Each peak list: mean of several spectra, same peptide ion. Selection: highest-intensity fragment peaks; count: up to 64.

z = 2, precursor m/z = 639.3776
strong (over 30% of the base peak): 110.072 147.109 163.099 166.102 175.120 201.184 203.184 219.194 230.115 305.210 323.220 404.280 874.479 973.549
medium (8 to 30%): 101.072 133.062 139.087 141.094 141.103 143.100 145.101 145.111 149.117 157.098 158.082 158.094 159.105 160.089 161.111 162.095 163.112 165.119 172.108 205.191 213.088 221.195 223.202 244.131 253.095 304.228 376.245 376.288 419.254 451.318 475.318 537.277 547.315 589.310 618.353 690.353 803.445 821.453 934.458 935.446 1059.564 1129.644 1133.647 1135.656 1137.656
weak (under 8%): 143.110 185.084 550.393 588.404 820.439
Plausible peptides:
- (+304.21)-VAITAQSGAR (almost certain)
Monoisotopic mass: 1276.7406 Da | Share of listed intensity explained: 19% | Source protein: DNA-binding transcriptional dual regulator ModE (modE, P0A9G8) | Residues whose order the peaks leave open: A5-A9
Fragment assignments: y1 = 175.120; y6 = 589.310; y7 = 690.353; y8 = 803.445; y9 = 874.479; b1 = 404.280; b2 = 475.318; b3 = 588.404; y1-NH3 = 158.094; a1 = 376.288; immonium Q = 101.072; whole tag = 305.210

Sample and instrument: organism=Escherichia coli. How were the ions fragmented? By HCD.